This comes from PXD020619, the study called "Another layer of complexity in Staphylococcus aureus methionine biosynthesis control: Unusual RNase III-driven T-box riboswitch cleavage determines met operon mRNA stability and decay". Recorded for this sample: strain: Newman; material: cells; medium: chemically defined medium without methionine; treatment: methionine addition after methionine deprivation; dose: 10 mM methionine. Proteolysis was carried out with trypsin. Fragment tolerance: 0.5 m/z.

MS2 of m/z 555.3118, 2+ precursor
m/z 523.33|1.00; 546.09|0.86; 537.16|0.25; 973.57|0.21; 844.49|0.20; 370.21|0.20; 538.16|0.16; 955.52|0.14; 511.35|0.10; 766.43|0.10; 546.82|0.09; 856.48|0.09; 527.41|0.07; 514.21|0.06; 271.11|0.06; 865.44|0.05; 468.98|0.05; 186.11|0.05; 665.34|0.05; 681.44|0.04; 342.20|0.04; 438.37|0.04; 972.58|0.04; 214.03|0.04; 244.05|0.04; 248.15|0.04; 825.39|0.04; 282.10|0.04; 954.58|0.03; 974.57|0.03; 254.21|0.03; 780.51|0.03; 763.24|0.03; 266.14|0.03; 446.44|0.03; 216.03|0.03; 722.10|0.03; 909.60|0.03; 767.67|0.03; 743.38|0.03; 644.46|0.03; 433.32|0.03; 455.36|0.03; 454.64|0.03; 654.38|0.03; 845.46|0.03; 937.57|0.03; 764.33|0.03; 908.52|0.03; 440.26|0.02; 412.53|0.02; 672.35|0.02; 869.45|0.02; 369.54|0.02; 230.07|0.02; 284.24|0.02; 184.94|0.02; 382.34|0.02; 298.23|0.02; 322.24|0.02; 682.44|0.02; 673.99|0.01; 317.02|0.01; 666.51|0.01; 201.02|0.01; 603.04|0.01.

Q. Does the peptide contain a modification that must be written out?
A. Affirmative: a heavy SILAC label on K1 and a heavy SILAC label on K9.

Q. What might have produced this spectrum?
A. K[+8.0142]EYNEALVK[+8.0142] (99%)

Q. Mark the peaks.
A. b2-H2O at 248.15, y2 at 254.21, b2 at 266.14, y5++ at 284.24, y4 at 438.37, precursor-H2O++ at 546.09, b5-H2O at 654.38, b5 at 672.35, y6 at 681.44, y6 13C at 682.44, b6 at 743.38, y7 at 844.49, y7 13C at 845.46, b7 at 856.48, b8-H2O at 937.57, b8 at 955.52, y8 at 973.57, y8 13C at 974.57

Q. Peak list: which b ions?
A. b2, b5, b6, b7 and b8.